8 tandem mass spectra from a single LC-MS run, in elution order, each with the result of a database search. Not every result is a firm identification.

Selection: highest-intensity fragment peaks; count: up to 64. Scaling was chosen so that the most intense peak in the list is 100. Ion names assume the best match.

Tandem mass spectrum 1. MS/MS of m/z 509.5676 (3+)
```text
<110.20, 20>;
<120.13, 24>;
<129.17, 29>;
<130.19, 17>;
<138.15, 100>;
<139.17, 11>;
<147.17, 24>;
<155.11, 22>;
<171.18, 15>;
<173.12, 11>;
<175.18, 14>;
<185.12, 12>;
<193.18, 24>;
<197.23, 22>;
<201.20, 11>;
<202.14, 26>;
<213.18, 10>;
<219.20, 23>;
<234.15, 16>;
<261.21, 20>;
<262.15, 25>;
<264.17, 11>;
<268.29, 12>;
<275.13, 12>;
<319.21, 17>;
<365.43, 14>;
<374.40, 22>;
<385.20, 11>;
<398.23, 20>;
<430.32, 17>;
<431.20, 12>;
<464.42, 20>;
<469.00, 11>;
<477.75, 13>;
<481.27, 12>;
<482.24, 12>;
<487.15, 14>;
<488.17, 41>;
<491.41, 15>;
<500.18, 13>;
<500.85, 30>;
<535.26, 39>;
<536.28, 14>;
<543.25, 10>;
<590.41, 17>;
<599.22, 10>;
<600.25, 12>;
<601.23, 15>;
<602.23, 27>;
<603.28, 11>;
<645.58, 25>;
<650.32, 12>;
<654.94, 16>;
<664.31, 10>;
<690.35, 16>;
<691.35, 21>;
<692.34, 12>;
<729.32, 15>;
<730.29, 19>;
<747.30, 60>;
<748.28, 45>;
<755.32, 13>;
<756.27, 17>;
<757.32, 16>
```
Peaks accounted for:
120.13: imm(F)
129.17: y1-H2O
147.17: y1
219.20: b2
261.21: y2
374.40: y6^2
398.23: y3
488.17: y8^2
535.26: y4
536.28: y4+i
650.32: y5
690.35: b12^2
747.30: y6
Likeliest peptide: AM[+15.9949]EGFNLPDHHNK at M+1 - firm, 98%
Mods: oxidation on M2; Residues the ladder does not order: A1-M2, E3-F5, N6-L7

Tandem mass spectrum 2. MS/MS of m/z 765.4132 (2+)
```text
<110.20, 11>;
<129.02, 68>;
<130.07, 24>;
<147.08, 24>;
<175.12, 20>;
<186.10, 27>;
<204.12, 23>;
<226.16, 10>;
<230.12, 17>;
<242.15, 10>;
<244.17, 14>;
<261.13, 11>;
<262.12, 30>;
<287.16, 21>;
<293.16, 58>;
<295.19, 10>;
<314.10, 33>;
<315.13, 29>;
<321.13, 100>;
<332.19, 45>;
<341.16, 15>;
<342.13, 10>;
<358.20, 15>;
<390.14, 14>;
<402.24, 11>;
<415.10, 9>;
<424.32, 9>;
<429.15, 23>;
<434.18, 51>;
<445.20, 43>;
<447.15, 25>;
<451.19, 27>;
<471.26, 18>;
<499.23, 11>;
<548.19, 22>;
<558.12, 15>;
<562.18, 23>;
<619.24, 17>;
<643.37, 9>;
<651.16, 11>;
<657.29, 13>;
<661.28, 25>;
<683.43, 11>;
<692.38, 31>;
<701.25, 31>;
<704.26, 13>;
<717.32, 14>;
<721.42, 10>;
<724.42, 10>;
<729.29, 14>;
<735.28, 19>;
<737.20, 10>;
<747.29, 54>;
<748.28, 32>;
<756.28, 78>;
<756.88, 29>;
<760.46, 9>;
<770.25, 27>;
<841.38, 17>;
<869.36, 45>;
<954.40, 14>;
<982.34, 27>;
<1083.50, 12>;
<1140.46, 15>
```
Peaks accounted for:
129.02: y1-H2O
147.08: y1
262.12: y2
314.10: b2
390.14: y3
429.15: b3 or y4-H2O
447.15: y4
548.19: y5
558.12: b4
657.29: b5
661.28: y6
692.38: b12^2
756.28: p-H2O^2
760.46: y7
770.25: b6
841.38: a7
869.36: b7
982.34: b8
1083.50: b9
1140.46: b10
Likeliest peptide: [+42.0106]-RDDEVIVLTGKDK - tentative, 50%

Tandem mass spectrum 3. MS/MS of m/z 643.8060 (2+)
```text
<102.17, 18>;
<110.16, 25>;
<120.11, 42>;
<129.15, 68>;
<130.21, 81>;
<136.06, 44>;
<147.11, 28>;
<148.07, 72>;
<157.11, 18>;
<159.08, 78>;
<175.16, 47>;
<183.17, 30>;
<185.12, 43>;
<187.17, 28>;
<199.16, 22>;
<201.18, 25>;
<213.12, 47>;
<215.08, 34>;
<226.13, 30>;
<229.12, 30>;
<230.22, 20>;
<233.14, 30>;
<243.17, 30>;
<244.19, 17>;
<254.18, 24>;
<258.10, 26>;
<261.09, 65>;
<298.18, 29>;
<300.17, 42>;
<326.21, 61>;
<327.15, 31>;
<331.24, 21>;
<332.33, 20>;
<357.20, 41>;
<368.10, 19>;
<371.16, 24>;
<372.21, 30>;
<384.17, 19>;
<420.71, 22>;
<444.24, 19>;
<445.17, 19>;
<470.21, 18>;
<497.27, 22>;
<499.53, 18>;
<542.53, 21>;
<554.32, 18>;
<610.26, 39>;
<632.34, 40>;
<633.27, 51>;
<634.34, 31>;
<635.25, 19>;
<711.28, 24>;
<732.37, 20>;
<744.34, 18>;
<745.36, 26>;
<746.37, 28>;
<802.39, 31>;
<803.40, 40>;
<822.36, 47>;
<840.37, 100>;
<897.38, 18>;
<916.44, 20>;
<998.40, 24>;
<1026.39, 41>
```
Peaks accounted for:
110.16: imm(H)
120.11: imm(F)
148.07: y1
159.08: imm(W)
185.12: a2
213.12: b2
243.17: y2-H2O
261.09: y2
298.18: a3
326.21: b3
420.71: b7^2
445.17: a4
610.26: b5
711.28: b6
822.36: b7-H2O
840.37: b7
1026.39: b8
Likeliest peptide: [+26.0157]-EGIFHTEWLE - good, 90%
Mods: an acetaldehyde adduct on the N-terminus; Residues the ladder does not order: E1-G2, F4-H5

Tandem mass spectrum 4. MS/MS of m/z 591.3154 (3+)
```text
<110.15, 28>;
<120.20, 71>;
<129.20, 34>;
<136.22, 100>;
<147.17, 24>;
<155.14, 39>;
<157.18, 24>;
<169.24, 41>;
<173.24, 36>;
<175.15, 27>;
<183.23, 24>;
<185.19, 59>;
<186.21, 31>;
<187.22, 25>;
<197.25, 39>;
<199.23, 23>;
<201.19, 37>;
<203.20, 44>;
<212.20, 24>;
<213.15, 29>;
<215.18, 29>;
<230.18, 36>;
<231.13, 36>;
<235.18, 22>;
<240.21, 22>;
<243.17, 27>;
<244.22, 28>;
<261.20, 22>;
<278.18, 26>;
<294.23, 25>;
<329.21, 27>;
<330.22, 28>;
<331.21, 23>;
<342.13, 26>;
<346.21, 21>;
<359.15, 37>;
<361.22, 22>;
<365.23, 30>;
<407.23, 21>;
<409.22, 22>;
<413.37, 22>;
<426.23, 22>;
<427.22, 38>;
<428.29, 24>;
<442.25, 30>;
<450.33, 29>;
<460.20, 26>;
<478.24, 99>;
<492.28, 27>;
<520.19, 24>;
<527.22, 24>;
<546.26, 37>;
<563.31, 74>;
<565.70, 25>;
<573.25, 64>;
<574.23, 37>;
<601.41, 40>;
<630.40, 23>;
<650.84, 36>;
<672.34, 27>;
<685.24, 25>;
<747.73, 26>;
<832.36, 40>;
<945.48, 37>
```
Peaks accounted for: -
Likeliest peptide: unknown

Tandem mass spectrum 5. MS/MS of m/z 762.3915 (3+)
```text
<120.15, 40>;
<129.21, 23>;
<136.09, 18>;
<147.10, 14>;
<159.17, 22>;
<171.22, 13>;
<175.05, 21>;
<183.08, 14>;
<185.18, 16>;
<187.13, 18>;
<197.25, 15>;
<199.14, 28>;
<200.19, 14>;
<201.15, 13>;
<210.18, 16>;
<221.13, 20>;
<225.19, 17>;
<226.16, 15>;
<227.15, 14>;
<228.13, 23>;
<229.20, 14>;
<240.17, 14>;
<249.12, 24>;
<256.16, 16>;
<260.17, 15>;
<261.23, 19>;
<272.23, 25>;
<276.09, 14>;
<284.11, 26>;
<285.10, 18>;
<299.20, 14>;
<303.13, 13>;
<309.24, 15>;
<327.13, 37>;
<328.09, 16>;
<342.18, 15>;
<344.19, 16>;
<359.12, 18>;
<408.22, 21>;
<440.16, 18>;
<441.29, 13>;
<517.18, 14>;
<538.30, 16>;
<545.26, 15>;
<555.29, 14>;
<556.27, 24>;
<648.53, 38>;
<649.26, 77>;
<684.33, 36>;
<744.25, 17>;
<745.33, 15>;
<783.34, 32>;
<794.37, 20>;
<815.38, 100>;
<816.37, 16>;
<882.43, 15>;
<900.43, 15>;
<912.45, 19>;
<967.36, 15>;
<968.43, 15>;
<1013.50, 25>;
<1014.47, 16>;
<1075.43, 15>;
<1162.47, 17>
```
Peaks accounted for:
147.10: y1
228.13: b2
260.17: y2
299.20: a3
303.13: y5^2
327.13: b3
408.22: y7^2
440.16: b4
555.29: b5
684.33: b6
783.34: b7
815.38: y7
816.37: y7+i
882.43: b8
1013.50: b18^2
Likeliest peptide: [+26.0157]-NSVIDEVVVC[+57.0215]DTIPLTDEIK - good, 90%
Mods: an acetaldehyde adduct on the N-terminus and carbamidomethylation on C10; Residues the ladder does not order: N1-S2, V9-I13, P14-L15, T16-E18

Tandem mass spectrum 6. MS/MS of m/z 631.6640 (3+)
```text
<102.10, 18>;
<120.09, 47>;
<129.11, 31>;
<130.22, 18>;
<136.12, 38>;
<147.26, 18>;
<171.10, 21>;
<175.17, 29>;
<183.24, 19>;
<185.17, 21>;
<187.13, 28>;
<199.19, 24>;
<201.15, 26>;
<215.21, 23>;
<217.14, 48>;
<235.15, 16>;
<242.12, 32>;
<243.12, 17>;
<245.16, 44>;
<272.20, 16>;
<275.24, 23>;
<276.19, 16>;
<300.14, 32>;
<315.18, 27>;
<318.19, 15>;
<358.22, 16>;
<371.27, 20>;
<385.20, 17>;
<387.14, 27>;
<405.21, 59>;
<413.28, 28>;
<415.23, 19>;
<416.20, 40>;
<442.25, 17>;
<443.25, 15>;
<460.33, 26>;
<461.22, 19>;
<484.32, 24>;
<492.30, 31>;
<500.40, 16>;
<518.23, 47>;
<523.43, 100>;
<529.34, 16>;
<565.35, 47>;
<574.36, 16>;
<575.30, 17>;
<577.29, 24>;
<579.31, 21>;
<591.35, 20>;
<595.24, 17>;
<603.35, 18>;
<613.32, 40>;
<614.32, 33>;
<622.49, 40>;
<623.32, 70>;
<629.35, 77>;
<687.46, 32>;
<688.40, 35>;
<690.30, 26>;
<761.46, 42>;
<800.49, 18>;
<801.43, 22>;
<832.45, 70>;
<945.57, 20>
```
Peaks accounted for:
120.09: imm(F)
136.12: imm(Y)
175.17: y1
217.14: a2
245.16: b2
272.20: y2
315.18: y5^2
318.19: a3
385.20: y3
442.25: b4-H2O
460.33: b4
579.31: y10^2
623.32: b5
629.35: y5
Likeliest peptide: [+26.0157]-AFTNYLPGFNIPM[+15.9949]LPR - good, 90%
Mods: an acetaldehyde adduct on the N-terminus and oxidation on M13; Residues the ladder does not order: A1-F2, T3-N4, P7-I11, P12-M13

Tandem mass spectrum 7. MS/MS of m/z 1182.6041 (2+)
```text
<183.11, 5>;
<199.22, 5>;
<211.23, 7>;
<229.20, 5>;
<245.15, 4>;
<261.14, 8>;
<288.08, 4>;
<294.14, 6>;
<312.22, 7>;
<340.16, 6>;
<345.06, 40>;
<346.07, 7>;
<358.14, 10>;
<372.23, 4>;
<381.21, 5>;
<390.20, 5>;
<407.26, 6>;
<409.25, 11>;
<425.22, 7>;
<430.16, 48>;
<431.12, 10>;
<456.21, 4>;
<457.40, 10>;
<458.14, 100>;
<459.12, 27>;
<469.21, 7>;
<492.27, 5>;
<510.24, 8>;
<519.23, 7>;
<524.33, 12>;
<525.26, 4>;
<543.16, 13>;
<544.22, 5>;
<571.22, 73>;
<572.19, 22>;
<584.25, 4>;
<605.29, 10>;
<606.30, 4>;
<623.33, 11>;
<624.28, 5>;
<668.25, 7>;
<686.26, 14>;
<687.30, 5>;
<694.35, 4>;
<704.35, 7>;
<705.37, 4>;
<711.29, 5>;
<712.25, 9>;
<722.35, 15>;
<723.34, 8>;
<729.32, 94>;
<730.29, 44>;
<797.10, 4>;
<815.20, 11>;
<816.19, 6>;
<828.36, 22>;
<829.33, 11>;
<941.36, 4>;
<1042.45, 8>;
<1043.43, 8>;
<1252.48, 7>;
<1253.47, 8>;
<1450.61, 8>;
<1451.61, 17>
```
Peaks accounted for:
261.14: y2
288.08: b3
345.06: b4
372.23: y3-H2O
390.20: y3
430.16: a5
458.14: b5
459.12: b5+i
519.23: y4
543.16: a6
571.22: b6
572.19: b6+i
668.25: b7-H2O
686.26: b7
687.30: b7+i
711.29: y6-H2O
712.25: y6-NH3
729.32: y6
730.29: y6+i
815.20: b8
816.19: b8+i
828.36: y7
829.33: y7+i
941.36: y8
1042.45: y9
Likeliest peptide: C[+39.9949]SGGLIDEVPTPITIVPLEENK - fair, 70%

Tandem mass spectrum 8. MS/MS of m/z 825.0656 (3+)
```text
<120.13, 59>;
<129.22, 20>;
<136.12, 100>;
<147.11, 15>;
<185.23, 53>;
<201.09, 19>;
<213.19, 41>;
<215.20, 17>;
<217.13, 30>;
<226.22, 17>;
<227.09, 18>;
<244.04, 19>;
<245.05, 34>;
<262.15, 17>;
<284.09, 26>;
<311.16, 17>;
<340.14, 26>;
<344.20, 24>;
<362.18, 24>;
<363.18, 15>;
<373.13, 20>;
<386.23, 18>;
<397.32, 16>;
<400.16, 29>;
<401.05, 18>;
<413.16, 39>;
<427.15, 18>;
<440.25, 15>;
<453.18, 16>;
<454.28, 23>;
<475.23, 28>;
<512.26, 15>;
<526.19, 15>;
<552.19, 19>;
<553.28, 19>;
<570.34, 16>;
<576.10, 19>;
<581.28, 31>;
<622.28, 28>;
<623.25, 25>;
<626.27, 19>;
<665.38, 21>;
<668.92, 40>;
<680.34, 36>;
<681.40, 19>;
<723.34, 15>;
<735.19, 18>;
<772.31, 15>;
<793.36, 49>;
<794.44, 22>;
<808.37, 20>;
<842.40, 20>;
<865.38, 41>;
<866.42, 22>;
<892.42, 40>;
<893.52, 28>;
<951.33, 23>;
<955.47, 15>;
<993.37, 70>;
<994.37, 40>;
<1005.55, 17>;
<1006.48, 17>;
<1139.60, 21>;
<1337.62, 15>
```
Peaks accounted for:
136.12: imm(Y)
344.20: b4
440.25: y7^2
570.34: b6-NH3
892.42: b9
893.52: b9+i
1337.62: b13
Likeliest peptide: QSAGGWPHAQPGYQKQQGEVYR at M+1 - speculative, 20% / IVMMSSVTGDMVADPGETAYALSK - speculative, 5%
The fragments do not clearly separate these candidates.

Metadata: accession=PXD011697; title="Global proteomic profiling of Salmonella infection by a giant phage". In terms of species, the sample is from Salmonella phage SPN3US. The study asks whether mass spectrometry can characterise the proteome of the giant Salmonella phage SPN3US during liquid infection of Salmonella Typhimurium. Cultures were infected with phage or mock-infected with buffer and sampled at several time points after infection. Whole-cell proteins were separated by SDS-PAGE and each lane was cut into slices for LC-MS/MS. Conditions of this sample: material: cells; medium: M9CA medium with glucose. Enzymatic digestion was performed using trypsin. The mass spectrometer used for acquisition was Orbitrap Fusion Lumos. MS2 resolution: low (0.5 m/z tolerance).